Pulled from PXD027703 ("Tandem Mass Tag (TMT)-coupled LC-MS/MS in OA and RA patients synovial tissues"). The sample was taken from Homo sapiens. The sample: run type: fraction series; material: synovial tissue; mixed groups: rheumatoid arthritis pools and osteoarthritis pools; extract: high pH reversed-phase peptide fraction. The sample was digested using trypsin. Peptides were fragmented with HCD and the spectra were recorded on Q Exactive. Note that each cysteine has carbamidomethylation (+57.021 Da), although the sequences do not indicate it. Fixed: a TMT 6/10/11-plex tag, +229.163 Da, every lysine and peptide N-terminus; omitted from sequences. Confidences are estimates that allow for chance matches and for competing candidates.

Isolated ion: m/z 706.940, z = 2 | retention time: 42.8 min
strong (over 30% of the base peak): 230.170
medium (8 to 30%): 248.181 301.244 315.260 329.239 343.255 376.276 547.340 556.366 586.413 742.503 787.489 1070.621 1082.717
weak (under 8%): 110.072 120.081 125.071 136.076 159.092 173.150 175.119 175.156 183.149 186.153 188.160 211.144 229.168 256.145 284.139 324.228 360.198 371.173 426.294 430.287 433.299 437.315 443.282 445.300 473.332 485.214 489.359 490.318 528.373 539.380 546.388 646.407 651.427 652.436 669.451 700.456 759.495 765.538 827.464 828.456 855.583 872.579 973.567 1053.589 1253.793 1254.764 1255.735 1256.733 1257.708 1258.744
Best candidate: LPWSNPLK (99%)
Modifications: only the fixed ones | Calculated monoisotopic mass: 1411.8593 Da | Bonds covered: 7 of 7 | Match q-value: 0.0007 | Neutral mass: 1411.865 Da | Residues whose order the peaks leave open: none
Annotation: 159.092 (W immonium), 230.170 (intact tag), 315.260 (a1+), 343.255 (b1+), 371.173 (internal PWS), 376.276 (y1+), 485.214 (internal PWSN), 489.359 (y2+), 586.413 (y3+), 700.456 (y4+), 787.489 (y5+), 827.464 (b5+), 973.567 (y6+), 1053.589 (y7-NH3+), 1070.621 (y7+)